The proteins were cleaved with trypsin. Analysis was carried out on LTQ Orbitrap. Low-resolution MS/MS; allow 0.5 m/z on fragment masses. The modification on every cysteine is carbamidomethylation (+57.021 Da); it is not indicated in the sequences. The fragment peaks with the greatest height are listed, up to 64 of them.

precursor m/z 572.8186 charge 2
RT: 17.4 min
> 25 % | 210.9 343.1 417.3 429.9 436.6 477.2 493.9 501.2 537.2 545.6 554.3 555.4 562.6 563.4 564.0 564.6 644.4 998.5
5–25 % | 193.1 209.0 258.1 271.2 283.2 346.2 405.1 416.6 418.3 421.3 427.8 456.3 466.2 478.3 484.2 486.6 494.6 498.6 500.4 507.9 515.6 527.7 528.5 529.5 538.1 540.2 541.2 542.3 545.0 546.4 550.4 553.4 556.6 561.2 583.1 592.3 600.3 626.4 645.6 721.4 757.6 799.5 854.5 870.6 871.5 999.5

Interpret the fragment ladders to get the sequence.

The precursor at m/z 572.8186 with charge 2+ has a neutral mass of 1143.623 Da.

Take water plus a proton (19.018) as the start and read the y series from the C-terminus:
y 346.2: +327.2 = an open gap
y 417.3: +71.1 = A
y 545.6: +128.3 = K/Q
y 644.4: +98.8 = V
y 757.6: +113.2 = L/I
From the last y ion up to MH+: 387.0 = an open gap

We read the b series from the N-terminus, starting from a proton (1.007):
b 501.2: +500.2 = an open gap
b 600.3: +99.1 = V
b 799.5: +199.2 = tentatively A + K/Q, order unknown
b 870.6: +71.1 = A
b 998.5: +127.9 = K/Q
Difference between MH+ less water and the last b ion: 128.1 = K/Q

Reading, N- to C-terminus: <gap 387.0>LV(K/Q)AA(K/Q)(K/Q) (unresolved stretches are given as masses). L = Leu or Ile.

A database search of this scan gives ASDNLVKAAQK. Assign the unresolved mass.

The gap of 387.0 is ASDN, calculated 387.139.
Whole peptide: calculated 1143.625 Da, measured 1143.623.

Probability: 99%
Annotation: 346.2 is y(3) | 417.3 is y(4) | 418.3 is y(4) 13C | 436.6 is y(8) 2+ | 484.2 is b(5)-NH3 | 493.9 is y(9) 2+ | 501.2 is b(5) | 537.2 is y(10) 2+ | 545.6 is y(5) | 564.0 is prec-H2O 2+ | 564.6 is prec-NH3 2+ | 600.3 is b(6) | 644.4 is y(6) | 645.6 is y(6) 13C | 757.6 is y(7) | 799.5 is b(8) | 854.5 is y(8)-NH3 | 870.6 is b(9) | 998.5 is b(10) | 999.5 is b(10) 13C